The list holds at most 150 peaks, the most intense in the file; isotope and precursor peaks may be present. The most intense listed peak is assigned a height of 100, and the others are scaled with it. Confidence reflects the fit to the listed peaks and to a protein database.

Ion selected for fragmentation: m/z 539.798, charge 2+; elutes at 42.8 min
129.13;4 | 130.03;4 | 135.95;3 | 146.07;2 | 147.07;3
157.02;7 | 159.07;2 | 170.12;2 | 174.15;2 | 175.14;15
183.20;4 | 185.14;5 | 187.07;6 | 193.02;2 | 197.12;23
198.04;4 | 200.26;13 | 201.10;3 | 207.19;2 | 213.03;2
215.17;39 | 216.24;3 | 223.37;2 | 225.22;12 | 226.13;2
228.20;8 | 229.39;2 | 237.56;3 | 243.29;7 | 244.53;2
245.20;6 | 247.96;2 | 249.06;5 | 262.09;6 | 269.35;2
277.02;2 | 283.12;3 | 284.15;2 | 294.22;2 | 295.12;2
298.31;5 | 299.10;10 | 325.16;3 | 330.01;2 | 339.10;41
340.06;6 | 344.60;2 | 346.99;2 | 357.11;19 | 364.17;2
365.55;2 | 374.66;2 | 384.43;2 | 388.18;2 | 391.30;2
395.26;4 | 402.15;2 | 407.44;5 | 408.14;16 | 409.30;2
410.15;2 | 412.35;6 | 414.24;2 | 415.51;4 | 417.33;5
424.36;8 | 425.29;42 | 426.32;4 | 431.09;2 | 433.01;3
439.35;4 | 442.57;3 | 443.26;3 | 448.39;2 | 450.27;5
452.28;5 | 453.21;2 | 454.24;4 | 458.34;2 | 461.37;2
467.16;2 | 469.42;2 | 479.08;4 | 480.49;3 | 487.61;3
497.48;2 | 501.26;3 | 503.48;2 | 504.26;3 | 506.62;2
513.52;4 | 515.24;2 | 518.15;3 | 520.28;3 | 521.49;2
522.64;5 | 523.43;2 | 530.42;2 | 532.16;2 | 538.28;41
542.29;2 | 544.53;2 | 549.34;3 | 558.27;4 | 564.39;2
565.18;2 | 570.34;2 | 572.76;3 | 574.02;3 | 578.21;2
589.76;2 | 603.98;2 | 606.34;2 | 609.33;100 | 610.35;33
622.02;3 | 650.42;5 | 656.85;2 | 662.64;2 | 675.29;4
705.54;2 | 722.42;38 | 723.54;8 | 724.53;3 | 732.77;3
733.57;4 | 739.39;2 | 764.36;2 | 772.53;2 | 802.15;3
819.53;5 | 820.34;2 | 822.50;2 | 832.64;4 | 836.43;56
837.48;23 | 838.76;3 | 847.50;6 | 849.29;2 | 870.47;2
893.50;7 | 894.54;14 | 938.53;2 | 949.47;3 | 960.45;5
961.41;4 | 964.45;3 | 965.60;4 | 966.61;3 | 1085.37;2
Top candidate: NELLSLFSR - 0.95
Modified residues: none | Elemental formula: C48H79N13O15 | Calculated monoisotopic mass: 1077.5819 Da | Explained intensity: 29% | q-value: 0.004 | Observed mass: 1077.581 Da | Stretches of unproven order: E2-L3, S5-F7
Annotated peaks: 175.14 = y1 | 262.09 = y2 | 339.10 = b3-H2O | 357.11 = b3 | 452.28 = b4-H2O | 504.26 = y4-H2O | 609.33 = y5 | 610.35 = y5 iso1 | 722.42 = y6 | 723.54 = y6 iso1 | 964.45 = y8

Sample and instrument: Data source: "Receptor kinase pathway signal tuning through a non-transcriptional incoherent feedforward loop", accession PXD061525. Sample from Arabidopsis thaliana. Sample details: treatment: CLE45 peptide; material: roots; dose: 20 nM; time: 3 h treatment; extract: anti-GFP immunoprecipitate, gel lane 15-250 kDa. Digestion was done with trypsin. Measurements were performed with Orbitrap Fusion as the instrument. Low-resolution MS/MS; allow 0.5 m/z on fragment masses.